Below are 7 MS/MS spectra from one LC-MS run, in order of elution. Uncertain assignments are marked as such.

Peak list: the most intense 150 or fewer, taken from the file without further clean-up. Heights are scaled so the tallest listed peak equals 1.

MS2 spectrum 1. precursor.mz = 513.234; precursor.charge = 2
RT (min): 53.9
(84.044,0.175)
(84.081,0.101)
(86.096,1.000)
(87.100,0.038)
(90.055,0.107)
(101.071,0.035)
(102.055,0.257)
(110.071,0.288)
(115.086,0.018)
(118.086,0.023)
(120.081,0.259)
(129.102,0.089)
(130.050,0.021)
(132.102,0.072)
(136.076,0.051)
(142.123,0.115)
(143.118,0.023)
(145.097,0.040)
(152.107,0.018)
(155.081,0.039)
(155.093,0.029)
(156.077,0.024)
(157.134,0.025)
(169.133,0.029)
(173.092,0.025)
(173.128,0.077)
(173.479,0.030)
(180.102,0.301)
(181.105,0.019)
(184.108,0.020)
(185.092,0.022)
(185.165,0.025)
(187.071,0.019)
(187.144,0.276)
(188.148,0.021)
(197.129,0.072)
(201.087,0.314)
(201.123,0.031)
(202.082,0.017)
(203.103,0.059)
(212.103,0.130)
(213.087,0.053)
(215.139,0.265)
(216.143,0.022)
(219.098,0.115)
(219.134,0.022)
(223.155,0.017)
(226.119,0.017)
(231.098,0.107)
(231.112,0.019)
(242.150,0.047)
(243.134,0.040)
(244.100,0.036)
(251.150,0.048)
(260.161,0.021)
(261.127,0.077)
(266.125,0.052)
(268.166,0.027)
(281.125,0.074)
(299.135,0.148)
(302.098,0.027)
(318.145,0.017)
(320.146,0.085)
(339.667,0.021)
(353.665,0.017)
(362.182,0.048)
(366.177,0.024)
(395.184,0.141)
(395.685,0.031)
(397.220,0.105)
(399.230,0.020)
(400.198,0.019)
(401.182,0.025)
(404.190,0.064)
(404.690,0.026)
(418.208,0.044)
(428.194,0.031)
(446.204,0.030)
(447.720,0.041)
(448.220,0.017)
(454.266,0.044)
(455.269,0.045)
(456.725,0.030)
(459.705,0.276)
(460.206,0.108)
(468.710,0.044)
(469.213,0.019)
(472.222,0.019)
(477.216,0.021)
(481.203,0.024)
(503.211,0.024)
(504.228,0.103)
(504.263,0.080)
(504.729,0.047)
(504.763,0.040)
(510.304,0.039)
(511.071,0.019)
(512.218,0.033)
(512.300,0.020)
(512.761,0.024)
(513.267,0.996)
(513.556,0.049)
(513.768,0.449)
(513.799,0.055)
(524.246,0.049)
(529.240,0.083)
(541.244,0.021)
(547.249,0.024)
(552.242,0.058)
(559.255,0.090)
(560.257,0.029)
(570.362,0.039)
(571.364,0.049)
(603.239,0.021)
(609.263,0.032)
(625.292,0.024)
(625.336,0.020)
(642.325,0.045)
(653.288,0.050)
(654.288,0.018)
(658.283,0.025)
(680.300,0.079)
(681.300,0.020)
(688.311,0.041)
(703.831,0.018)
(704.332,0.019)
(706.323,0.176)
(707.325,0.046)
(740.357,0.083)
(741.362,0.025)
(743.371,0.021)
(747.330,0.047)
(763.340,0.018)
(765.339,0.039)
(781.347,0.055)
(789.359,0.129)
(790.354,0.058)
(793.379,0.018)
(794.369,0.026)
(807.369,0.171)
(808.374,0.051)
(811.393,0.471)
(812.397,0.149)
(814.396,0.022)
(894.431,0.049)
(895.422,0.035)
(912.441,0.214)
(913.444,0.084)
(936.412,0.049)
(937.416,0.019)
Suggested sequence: LM(ox)PNSFTEA (95%)
Chemical formula: C44H68N10O16S
Neutral mass: 1024.453 Da
What each peak is: imm. E-H2O at 84.04 | imm. L/I at 86.10 | imm. L/I iso1 at 87.10 | y1 at 90.06 | imm. E at 102.06 | imm. F at 120.08 | b2-CH4SO at 197.13 | y2-H2O at 201.09 | y2 at 219.10 | b2 at 261.13 | int PNS-H2O at 281.13 | int PNS at 299.14 | y3 at 320.15 | int PNSF at 446.20 | b4 at 472.22 | p-H2O²⁺ at 504.23 | p-H2O²⁺ iso1 at 504.73 | b5-H2O at 541.24 | int PNSFT at 547.25 | b5 at 559.26 | b5 iso1 at 560.26 | b6-CH4SO at 642.33 | b6-H2O at 688.31 | b6 at 706.32 | b6 iso1 at 707.33 | b7-CH4SO at 743.37 | y7-H2O at 747.33 | y7 at 765.34 | b7-H2O at 789.36 | b7 at 807.37 | b7 iso1 at 808.37 | b8 at 936.41 | b8 iso1 at 937.42

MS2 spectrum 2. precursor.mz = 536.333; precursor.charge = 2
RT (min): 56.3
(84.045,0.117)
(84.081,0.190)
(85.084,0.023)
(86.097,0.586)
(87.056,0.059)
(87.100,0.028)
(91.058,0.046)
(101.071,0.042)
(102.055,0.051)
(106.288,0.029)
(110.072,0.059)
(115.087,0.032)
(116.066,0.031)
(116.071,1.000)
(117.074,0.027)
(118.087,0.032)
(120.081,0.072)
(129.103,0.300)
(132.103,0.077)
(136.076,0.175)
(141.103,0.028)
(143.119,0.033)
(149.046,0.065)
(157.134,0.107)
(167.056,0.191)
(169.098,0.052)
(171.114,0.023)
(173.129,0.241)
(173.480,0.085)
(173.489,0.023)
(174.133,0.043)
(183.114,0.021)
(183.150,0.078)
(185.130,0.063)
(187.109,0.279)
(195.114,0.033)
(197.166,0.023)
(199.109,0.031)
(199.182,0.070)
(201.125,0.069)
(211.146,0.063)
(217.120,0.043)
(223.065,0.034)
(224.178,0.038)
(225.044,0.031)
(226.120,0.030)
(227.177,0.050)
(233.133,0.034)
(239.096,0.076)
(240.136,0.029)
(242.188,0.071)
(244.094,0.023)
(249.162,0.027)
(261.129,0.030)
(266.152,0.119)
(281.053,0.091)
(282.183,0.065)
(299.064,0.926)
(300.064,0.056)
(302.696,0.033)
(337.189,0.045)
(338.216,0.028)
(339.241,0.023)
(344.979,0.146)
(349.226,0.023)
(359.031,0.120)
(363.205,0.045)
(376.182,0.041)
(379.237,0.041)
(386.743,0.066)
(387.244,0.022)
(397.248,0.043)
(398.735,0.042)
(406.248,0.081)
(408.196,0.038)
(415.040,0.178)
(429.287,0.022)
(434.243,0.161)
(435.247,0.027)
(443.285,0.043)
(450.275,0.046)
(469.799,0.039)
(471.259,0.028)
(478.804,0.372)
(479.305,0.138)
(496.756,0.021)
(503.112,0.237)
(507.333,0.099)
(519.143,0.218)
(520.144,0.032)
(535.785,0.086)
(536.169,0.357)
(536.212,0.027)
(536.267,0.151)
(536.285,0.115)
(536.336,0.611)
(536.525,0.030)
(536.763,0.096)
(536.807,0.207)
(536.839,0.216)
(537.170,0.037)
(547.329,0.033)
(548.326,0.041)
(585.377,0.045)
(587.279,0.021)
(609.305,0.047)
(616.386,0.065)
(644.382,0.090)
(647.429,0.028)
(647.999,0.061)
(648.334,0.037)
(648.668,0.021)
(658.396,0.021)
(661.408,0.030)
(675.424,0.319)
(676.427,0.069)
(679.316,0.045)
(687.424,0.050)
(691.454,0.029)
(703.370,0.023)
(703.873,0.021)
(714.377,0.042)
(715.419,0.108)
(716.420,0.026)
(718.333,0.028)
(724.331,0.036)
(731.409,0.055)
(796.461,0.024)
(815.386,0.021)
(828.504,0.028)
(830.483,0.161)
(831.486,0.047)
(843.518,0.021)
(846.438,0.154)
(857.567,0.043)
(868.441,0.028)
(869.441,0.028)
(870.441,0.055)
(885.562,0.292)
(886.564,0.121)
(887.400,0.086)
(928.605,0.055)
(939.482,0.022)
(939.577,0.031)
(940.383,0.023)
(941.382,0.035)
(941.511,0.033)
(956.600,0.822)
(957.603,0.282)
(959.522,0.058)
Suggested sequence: KLPPAPAPLAP (95%)
Chemical formula: C52H86N12O12
Neutral mass: 1070.651 Da
What each peak is: imm. K-NH3 at 84.08 | imm. K-NH3 iso1 at 85.08 | imm. L/I at 86.10 | imm. L/I iso1 at 87.10 | y1 at 116.07 | y1 iso1 at 117.07 | y2-H2O at 169.10 | y2 at 187.11 | b2-H2O at 224.18 | int APA at 240.14 | b2 at 242.19 | int PPA at 266.15 | y3-H2O at 282.18 | b6²⁺ at 302.70 | int PAPA at 337.19 | b7²⁺ at 338.22 | b3 at 339.24 | int PPAP at 363.21 | y4-H2O at 379.24 | b8²⁺ at 386.74 | b8²⁺ iso1 at 387.24 | y4 at 397.25 | int PPAPA at 434.24 | int PPAPA iso1 at 435.25 | b9²⁺ at 443.29 | int PAPLA at 450.28 | b10-H2O²⁺ at 469.80 | b10²⁺ at 478.80 | b10²⁺ iso1 at 479.31 | b5 at 507.33 | p²⁺ at 536.34 | int PAPAPL at 547.33 | a7 at 647.43 | b7-NH3 at 658.40 | b7 at 675.42 | b7 iso1 at 676.43 | y9 at 830.48 | y9 iso1 at 831.49 | a9 at 857.57 | b9 at 885.56 | b9 iso1 at 886.56 | a10 at 928.61 | b10-NH3 at 939.58 | b10 at 956.60 | b10 iso1 at 957.60

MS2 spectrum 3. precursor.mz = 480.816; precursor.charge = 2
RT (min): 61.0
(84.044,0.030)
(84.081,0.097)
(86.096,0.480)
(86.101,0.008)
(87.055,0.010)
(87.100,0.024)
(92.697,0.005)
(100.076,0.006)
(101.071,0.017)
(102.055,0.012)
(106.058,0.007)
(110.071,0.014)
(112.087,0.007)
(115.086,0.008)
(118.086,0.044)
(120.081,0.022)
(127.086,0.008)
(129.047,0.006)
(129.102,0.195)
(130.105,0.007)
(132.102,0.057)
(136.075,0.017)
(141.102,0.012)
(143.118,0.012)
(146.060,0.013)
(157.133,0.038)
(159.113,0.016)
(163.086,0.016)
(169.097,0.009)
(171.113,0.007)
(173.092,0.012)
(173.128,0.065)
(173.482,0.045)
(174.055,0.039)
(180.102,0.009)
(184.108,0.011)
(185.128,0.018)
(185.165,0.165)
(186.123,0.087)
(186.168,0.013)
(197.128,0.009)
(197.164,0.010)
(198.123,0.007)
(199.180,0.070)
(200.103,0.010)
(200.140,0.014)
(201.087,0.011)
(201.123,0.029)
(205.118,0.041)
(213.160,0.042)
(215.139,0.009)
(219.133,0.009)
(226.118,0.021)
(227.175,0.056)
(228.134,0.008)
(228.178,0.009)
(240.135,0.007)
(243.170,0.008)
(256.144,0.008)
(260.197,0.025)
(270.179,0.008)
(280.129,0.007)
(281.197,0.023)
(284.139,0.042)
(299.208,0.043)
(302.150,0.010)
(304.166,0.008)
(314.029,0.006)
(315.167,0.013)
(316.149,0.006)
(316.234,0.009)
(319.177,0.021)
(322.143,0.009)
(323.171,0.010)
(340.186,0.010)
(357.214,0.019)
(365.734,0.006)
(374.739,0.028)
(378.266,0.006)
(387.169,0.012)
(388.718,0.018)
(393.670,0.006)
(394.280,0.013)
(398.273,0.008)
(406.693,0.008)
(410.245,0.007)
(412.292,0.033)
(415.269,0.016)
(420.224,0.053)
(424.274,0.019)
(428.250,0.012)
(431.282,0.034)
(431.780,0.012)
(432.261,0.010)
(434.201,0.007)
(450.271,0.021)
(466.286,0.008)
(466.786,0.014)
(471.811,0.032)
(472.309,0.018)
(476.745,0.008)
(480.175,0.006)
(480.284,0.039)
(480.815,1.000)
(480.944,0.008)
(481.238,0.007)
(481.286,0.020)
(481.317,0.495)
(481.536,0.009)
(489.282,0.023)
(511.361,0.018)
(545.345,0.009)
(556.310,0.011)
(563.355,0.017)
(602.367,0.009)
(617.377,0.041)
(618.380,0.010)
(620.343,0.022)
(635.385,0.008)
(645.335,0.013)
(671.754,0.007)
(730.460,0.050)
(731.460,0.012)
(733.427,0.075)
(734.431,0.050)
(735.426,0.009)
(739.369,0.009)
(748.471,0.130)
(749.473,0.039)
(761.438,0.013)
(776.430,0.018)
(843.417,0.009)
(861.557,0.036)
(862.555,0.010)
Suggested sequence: VLIPHGIIV (85%)
Chemical formula: C47H81N11O10
Neutral mass: 959.617 Da
What each peak is: imm. L/I at 86.10 | imm. L/I iso1 at 87.10 | y1-H2O at 100.08 | imm. H at 110.07 | y1 at 118.09 | a2 at 185.17 | a2 iso1 at 186.17 | b2 at 213.16 | b7²⁺ at 365.73 | y7²⁺ at 374.74 | y8²⁺ at 431.28 | y8²⁺ iso1 at 431.78 | p-H2O²⁺ at 471.81 | p-H2O²⁺ iso1 at 472.31 | p²⁺ at 480.82 | b6 at 617.38 | b6 iso1 at 618.38 | y6 at 635.39 | b7 at 730.46 | b7 iso1 at 731.46 | y7 at 748.47 | y7 iso1 at 749.47 | y8 at 861.56 | y8 iso1 at 862.56

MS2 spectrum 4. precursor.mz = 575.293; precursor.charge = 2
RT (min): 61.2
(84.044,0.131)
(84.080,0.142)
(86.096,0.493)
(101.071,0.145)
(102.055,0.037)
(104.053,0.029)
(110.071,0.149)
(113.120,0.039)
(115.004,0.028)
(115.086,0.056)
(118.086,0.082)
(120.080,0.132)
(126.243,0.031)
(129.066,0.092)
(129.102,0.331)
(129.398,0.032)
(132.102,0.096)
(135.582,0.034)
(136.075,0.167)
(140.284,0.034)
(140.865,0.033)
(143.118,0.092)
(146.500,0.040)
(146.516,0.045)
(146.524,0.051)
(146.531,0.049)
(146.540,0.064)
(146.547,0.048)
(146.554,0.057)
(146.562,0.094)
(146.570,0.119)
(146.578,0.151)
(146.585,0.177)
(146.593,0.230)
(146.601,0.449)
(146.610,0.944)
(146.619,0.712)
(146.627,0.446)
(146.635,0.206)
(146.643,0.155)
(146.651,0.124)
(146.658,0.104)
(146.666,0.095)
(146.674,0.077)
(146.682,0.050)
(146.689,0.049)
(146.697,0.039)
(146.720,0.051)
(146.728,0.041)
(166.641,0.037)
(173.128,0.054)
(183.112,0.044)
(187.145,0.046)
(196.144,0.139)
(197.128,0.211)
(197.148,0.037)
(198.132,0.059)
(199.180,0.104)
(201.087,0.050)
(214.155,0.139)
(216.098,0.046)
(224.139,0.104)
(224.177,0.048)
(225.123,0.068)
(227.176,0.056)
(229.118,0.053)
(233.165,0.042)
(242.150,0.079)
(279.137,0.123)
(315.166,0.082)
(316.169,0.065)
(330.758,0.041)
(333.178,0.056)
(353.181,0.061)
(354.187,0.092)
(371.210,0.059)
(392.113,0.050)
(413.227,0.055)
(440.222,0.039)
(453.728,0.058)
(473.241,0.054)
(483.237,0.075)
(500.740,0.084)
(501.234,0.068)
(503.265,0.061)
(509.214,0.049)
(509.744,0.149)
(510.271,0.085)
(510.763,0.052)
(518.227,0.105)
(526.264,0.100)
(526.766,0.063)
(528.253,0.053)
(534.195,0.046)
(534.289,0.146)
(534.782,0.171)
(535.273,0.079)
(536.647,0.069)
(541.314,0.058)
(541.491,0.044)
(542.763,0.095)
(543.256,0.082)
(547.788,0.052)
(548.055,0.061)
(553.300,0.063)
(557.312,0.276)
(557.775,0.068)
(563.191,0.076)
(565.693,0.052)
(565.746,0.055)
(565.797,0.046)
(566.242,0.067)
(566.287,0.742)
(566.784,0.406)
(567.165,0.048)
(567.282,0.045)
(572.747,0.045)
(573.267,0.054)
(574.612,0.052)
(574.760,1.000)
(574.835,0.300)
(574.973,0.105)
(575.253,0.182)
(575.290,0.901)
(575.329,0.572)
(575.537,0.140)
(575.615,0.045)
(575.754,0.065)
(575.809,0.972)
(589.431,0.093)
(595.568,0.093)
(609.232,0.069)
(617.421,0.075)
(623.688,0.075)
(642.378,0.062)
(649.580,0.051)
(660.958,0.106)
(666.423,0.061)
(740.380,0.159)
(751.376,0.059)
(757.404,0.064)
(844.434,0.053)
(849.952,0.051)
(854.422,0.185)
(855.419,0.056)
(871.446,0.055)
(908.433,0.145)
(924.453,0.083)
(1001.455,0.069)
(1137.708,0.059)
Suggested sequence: QLMRLDNM(ox)L (85%)
Chemical formula: C47H84N14O15S2
Neutral mass: 1148.571 Da
What each peak is: imm. Q-NH3 at 84.04 | imm. L/I at 86.10 | a1 at 101.07 | imm. M at 104.05 | y1 at 132.10 | a2 at 214.16 | b2-H2O at 224.14 | b2-NH3 at 225.12 | b2 at 242.15 | y2 at 279.14 | b8-H2O²⁺ at 500.74 | b8-NH3²⁺ at 501.23 | b8²⁺ at 509.74 | p-H2O²⁺ at 566.29 | p-H2O²⁺ iso1 at 566.78 | p-H2O²⁺ iso2 at 567.28 | p²⁺ at 575.29 | b5 at 642.38 | b6-NH3 at 740.38 | b6 at 757.40 | y7-CH4SO at 844.43 | b7-NH3 at 854.42 | b7-NH3 iso1 at 855.42 | b7 at 871.45 | y7 at 908.43 | b8-NH3 at 1001.46

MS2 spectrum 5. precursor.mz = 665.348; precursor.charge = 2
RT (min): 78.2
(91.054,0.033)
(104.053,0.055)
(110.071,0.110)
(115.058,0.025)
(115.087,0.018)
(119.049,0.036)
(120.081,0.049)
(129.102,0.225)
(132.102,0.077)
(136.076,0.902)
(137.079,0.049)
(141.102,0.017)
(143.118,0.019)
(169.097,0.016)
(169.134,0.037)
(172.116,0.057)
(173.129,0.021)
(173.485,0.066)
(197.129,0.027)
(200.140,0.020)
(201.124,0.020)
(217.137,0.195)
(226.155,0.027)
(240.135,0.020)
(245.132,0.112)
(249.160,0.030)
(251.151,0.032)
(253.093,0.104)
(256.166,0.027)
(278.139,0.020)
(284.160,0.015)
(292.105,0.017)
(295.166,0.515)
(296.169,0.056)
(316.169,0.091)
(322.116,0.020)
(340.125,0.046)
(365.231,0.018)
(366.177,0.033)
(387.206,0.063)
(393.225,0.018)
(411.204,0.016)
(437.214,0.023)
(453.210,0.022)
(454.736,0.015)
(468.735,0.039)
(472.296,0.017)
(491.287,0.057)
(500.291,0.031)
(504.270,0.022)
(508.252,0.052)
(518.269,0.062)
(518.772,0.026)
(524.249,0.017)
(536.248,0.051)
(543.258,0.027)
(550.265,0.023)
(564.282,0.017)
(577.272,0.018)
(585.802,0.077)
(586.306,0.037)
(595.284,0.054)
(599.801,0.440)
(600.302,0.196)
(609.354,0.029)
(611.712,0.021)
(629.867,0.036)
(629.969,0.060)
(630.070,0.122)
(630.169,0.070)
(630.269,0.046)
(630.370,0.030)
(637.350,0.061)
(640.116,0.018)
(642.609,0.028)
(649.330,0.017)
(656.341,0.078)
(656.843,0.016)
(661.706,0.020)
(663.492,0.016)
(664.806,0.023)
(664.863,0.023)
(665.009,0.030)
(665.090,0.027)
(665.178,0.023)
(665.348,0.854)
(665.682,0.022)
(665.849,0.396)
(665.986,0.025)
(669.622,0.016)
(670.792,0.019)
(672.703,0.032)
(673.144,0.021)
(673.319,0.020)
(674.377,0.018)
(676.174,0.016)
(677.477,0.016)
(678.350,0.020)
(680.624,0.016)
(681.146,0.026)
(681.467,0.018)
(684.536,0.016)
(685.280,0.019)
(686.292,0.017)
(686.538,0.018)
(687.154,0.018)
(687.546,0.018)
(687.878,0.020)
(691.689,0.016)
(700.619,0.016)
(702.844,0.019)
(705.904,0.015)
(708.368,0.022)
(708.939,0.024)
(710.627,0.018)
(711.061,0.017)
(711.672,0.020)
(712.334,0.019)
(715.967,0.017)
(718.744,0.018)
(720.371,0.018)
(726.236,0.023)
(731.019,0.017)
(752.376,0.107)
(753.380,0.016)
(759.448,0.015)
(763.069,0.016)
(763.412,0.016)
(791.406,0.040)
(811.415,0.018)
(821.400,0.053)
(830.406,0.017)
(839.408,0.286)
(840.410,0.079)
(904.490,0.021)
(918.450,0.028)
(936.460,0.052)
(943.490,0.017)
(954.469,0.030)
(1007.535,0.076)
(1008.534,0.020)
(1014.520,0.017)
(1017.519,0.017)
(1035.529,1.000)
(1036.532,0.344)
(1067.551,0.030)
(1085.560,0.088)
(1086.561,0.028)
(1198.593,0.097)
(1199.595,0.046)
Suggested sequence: no peptide assigned
Neutral mass: 1328.681 Da

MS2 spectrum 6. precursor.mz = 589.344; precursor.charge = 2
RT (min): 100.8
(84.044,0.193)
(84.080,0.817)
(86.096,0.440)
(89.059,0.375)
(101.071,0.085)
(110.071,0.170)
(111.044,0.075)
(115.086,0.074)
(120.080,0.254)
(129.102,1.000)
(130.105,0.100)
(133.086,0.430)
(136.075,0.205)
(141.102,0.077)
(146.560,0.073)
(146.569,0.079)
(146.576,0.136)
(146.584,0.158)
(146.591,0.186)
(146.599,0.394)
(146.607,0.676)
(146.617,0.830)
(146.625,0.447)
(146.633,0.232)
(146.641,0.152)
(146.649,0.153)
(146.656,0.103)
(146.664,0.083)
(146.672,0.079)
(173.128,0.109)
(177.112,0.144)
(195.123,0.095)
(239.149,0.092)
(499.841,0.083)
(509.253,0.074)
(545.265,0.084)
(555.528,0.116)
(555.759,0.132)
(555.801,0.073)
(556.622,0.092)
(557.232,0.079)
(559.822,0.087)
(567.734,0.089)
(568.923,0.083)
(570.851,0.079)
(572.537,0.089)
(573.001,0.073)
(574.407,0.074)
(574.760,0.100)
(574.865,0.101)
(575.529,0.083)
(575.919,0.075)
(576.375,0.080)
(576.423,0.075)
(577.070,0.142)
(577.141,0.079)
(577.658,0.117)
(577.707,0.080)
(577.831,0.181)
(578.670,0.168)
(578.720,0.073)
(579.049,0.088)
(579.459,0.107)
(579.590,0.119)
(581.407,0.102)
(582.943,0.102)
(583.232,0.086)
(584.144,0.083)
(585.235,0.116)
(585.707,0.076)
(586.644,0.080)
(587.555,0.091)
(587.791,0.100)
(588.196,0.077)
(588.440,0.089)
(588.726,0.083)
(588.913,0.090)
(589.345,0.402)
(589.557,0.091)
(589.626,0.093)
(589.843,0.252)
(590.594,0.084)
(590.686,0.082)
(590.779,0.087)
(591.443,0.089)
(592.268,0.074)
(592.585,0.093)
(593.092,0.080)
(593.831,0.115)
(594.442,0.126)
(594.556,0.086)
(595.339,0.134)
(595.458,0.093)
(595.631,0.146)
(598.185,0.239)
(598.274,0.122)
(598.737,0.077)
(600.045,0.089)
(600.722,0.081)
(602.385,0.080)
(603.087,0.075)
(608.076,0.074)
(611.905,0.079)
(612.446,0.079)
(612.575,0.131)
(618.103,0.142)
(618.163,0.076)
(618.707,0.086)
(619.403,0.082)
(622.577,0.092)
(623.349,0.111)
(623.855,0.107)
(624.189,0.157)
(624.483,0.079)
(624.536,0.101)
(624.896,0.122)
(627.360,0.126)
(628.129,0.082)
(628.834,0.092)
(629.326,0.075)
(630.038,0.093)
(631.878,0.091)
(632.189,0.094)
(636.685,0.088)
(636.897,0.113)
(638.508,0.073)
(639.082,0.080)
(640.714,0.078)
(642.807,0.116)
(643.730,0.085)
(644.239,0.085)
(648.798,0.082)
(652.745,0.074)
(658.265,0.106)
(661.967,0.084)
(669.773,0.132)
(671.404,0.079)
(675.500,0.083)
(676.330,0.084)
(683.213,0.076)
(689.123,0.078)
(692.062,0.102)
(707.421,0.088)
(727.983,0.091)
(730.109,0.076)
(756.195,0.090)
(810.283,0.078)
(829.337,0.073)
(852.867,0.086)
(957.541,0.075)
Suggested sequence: no peptide assigned
Neutral mass: 1176.673 Da

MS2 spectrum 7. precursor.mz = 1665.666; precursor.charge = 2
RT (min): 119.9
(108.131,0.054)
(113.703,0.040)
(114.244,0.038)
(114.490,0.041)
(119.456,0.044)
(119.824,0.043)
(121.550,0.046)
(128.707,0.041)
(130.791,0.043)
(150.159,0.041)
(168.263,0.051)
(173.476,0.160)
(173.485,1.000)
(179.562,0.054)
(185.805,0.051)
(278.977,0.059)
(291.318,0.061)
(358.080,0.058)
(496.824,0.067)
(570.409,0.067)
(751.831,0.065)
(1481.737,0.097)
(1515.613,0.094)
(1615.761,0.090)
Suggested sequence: no confident match
Neutral mass: 3329.317 Da

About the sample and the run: Origin (species): Homo sapiens. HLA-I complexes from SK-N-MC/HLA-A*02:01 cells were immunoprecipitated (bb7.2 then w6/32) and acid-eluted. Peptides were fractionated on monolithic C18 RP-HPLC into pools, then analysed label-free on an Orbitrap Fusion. Sample conditions: run type: fraction series; strain: SK-N-MC expressing HLA-A*02:01; material: cells; health: Ewing sarcoma; treatment: interferon gamma; dose: 100 IU/mL; time: 24 h; extract: HLA class I peptides (bb7.2 immunoprecipitation); fraction: 7. Note that the peptides were measured with no protease digestion. These are HCD spectra acquired on Orbitrap Fusion.